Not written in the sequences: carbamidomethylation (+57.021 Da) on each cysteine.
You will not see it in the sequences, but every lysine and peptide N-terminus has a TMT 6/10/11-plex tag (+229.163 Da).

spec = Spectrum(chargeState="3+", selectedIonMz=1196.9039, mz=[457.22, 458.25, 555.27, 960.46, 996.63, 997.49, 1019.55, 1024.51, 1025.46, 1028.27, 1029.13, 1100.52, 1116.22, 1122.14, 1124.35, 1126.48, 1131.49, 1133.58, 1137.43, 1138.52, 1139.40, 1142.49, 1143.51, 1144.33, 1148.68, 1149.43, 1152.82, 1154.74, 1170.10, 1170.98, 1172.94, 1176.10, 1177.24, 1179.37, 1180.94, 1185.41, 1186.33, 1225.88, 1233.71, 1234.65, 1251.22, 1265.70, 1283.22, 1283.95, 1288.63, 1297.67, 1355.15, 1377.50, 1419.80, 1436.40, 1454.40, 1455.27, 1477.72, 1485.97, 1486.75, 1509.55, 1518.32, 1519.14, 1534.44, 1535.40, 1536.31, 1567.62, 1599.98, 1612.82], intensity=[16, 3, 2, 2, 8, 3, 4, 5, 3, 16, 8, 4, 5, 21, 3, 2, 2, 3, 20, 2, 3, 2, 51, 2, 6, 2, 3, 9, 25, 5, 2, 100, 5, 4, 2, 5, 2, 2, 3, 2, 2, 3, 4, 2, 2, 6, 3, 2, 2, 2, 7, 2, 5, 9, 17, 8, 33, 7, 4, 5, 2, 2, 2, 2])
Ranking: not identified
Neutral mass: 3587.690 Da

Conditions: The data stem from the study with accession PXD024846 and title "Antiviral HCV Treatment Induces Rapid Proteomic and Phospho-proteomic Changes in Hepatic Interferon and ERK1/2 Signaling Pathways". The biological source of the sample is Homo sapiens. Sample conditions: material: liver biopsy; clinical group: chronic hepatitis C virus infection; treatment: before and after direct-acting antiviral therapy mixed in TMT plex. Measured on Orbitrap Fusion. MS2 resolution: low (0.5 m/z tolerance).